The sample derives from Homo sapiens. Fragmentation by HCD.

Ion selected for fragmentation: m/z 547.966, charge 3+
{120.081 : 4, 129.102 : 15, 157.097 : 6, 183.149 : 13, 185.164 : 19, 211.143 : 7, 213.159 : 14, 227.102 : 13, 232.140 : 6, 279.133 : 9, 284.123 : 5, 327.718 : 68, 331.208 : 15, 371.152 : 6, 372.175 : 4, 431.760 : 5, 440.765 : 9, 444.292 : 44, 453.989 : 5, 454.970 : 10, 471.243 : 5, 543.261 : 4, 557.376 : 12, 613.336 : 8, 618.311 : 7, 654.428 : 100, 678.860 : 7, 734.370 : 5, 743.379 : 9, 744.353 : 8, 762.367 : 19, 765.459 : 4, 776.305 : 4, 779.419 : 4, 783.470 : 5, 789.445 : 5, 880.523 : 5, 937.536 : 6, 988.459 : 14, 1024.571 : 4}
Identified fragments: 232.140: y2 +GR, 331.208: y3 +V, 444.292: y4 +L, 557.376: y5 +I, 654.428: y6 +P, 327.718: y6++, 783.470: y7 +E, 880.523: y8 +P, 440.765: y8++, 937.536: y9 +G, 1024.571: y10 +S, 213.159: b2 +VL, 471.243: b4 +EE, 618.311: b5 +F, 762.367: b7 +SG, 988.459: b9 +PE, 765.459: y7-H2O, 431.760: y8-H2O++, 744.353: b7-H2O, 185.164: a2, 734.370: a7, 129.102: internal VG-CO, 157.097: internal VG, 183.149: internal PI-CO, 211.143: internal PI, 227.102: internal PE, 284.123: internal GPE, 371.152: internal SGPE, 372.175: internal LEE, 120.081: Imm-F
Peptide call: VLEEFSGPEPILVGR [99%]
Modified residues: none
Elemental formula: C75H120N18O23
Matched intensity: 87%
Protein: Cadherin-8 (CDH8, P55286)
Taxon: Homo sapiens
Residues the ladder does not order: V1-L2, G14-R15